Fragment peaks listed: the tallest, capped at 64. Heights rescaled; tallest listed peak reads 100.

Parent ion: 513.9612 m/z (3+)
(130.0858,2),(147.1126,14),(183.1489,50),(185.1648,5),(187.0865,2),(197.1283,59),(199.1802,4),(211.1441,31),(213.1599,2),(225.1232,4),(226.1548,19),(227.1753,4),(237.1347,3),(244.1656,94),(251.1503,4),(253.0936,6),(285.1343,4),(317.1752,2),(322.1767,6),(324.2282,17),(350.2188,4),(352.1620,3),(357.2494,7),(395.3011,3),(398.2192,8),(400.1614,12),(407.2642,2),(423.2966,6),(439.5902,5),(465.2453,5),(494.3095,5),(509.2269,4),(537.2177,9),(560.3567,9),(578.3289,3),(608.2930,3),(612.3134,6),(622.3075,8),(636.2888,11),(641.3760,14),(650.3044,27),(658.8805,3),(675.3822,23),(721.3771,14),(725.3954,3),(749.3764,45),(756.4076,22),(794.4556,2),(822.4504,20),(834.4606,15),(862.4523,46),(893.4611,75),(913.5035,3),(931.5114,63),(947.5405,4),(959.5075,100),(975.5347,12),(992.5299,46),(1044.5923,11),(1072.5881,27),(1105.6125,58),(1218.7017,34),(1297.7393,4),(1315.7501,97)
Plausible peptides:
- [-17.0265]-QIPIIVHDFHIPK (confidence 99%)
Mass error: +0.5 ppm
Cleavages seen: 11 of 12
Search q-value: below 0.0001
From protein: NADH dehydrogenase [ubiquinone] 1 alpha subcomplex subunit 6 (g.12955, A0A1B6EMT6)
Stretches of unproven order: Q1-I2
Marked peaks:
| m/z | ion |
|---|---|
| 147.1126 | y1+ |
| 244.1656 | y2+ |
| 357.2494 | y3+ |
| 494.3095 | y4+ |
| 641.3760 | y5+ |
| 756.4076 | y6+ |
| 893.4611 | y7+ |
| 992.5299 | y8+ |
| 1105.6125 | y9+ |
| 1218.7017 | y10+ |
| 1315.7501 | y11+ |
| 225.1232 | b2+ |
| 322.1767 | b3+ |
| 130.0858 | y1-NH3+ |
| 226.1548 | y2-H2O+ |
| 1297.7393 | y11-H2O+ |
| 197.1283 | a2+ |
| 183.1489 | internal IP-CO |
| 185.1648 | internal IV-CO |
| 199.1802 | internal II-CO |
| 211.1441 | internal IP |
| 213.1599 | internal IV |
| 227.1753 | internal II |
| 237.1347 | internal VH |
| 251.1503 | internal HI |
| 253.0936 | internal HD |
| 285.1343 | internal FH |
| 324.2282 | internal IPI |
| 350.2188 | internal IVH |
| 352.1620 | internal VHD |
| 398.2192 | internal FHI |
| 400.1614 | internal HDF |
| 423.2966 | internal PIIV |
| 465.2453 | internal IVHD |
| 537.2177 | internal HDFH |
| 560.3567 | internal PIIVH |
| 675.3822 | internal PIIVHD |

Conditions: Recorded for this sample: organism: Cuerna striata; material: spermatostyles (pooled from several males); extract: SDS-PAGE gel slice, in-gel tryptic digest; fraction: gel slice 4. Proteolysis: trypsin. Analysis was carried out on Orbitrap Fusion Lumos.